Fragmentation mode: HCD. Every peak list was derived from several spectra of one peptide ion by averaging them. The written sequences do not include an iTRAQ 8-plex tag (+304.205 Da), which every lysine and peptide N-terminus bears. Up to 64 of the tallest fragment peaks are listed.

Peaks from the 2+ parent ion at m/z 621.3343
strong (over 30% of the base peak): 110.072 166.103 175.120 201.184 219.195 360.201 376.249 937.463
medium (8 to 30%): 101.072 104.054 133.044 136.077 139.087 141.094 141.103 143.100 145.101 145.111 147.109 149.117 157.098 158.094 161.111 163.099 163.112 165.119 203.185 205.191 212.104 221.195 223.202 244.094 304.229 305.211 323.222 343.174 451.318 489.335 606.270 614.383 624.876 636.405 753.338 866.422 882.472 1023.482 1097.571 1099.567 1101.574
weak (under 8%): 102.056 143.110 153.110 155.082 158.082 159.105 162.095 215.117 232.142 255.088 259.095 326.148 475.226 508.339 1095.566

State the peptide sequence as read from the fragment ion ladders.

The precursor, m/z 621.3343 with charge state 2+, has neutral mass 1240.654 Da.

The y series goes from the C-terminus, and its starting value is water plus a proton (19.018):
y1 175.120: +156.102 = R
y2 232.142: +57.022 = G
y3 360.201: +128.059 = Q
y4 475.226: +115.025 = D
y5 606.270: +131.044 = M
y6 753.338: +147.068 = F
y7 866.422: +113.084 = L/I
Remaining mass between the last y ion and MH+: 375.24 = A with the terminal +304.21

Series: b; read from: N-terminus; start: a proton (1.007):
b1 376.249: +375.242 = A with the terminal +304.21
b2 489.335: +113.086 = L/I
b3 636.405: +147.070 = F
b5 882.472: +246.067 = possibly D + M (order not shown)
MH+ minus water minus the last b ion: 341.18 = residues left unassigned

The matched peptide reads AIFMDQGR and has a calculated mass of 1240.654 Da. Note that the steps do not separate L from I.

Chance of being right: 99%
Assigned peaks:
m/z 360.201: y3
m/z 376.249: b1
m/z 175.120: y1
m/z 866.422: y7
m/z 305.211: whole tag
m/z 489.335: b2
m/z 753.338: y6
m/z 158.094: y1-17
m/z 104.054: immonium M
m/z 101.072: immonium Q
m/z 636.405: b3
m/z 882.472: b5
m/z 343.174: y3-17
m/z 606.270: y5
m/z 232.142: y2
m/z 215.117: y2-17
m/z 475.226: y4